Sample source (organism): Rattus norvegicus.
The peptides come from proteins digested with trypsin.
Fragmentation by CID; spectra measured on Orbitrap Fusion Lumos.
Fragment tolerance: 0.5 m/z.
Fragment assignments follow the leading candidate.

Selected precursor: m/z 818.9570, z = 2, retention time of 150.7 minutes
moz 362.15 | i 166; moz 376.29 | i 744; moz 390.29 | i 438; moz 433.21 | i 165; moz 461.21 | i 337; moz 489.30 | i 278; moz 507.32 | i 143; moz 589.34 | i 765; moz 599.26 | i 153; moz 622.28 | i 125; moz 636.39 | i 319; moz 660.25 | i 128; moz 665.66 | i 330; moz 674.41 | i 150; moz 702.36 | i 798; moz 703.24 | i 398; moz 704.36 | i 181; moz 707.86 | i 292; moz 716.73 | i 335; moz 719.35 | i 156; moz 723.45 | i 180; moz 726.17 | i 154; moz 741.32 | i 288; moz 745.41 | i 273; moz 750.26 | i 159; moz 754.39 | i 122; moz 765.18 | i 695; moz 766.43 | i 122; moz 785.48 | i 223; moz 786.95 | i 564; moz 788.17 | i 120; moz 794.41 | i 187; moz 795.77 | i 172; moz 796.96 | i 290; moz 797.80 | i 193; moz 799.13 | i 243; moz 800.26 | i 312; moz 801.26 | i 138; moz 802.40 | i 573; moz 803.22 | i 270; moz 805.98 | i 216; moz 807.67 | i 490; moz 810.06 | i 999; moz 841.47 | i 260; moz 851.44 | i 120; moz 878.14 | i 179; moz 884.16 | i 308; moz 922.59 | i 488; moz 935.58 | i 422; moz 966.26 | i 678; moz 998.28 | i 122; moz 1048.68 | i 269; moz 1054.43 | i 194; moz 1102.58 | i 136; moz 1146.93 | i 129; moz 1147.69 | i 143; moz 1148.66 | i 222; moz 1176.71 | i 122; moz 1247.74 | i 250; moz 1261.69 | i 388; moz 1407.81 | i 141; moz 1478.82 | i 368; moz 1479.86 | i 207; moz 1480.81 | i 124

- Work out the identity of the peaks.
  376.29: y1, 489.30: y2, 636.39: y3, 723.45: y4, 935.58: y6, 1048.68: y7, 1176.71: y8, 1247.74: y9, 390.29: b1, 461.21: b2, 589.34: b3, 702.36: b4, 1148.66: b8, 1261.69: b9, 362.15: a1, 433.21: a2, 674.41: a4, 810.06: prec-H2O++, 703.24: b4 M+1

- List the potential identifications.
  (+229.16)-C(+57.02)AQLDPSFIK(+229.16)
Conf.: high

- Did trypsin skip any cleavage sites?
  No, none.

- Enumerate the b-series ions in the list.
  b1, b2, b3, b4, b8 and b9.

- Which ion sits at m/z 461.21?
  The ion b2 accounts for m/z 461.21: the first 2 residues (CA), charge 1+.

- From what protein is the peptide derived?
  3-mercaptopyruvate sulfurtransferase (Mpst, P97532), residues 155 to 164.